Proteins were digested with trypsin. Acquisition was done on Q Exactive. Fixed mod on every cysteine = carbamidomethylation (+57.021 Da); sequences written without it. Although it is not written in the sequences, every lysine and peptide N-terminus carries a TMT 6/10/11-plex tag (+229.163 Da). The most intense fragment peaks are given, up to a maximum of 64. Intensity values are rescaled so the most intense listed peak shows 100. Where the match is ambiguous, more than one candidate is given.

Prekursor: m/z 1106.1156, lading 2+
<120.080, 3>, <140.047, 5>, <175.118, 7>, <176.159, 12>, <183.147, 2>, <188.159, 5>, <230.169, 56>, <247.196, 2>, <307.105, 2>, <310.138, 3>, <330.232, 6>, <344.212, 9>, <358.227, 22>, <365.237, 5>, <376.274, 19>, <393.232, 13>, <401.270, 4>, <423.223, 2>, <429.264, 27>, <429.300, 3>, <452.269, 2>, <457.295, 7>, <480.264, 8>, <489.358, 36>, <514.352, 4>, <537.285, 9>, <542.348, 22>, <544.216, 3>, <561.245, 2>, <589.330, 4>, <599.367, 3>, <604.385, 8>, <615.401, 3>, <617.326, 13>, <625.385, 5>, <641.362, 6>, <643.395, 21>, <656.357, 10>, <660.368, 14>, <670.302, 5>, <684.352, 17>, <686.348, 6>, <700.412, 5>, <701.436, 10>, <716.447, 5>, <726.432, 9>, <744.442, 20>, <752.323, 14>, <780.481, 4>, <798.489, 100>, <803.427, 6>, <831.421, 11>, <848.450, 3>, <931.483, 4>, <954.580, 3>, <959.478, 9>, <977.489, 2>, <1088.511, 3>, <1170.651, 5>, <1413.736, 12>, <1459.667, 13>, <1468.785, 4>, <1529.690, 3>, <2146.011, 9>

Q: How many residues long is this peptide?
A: Residues: 16.

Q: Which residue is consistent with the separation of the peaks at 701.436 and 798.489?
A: They sit 97.053 apart, and that matches proline (P) (residue mass 97.053).

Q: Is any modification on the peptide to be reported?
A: No, none to report.

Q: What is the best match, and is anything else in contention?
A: QALTTPLTDQDPPDLK, probability 0.99

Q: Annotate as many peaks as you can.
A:
798.489 → y5
230.169 → tag ion
489.358 → y2
429.264 → b2
542.348 → b3
358.227 → b1
643.395 → b4
744.442 → b5
376.274 → y1
1413.736 → b11
701.436 → y4
726.432 → b5-H2O
604.385 → y3
330.232 → a1
670.302 → internal-PLTDQD
625.385 → b4-H2O
1170.651 → b9
716.447 → a5
514.352 → a3
401.270 → a2
780.481 → y5-H2O
310.138 → internal-DPP
954.580 → b7
615.401 → a4
423.223 → internal-PPDL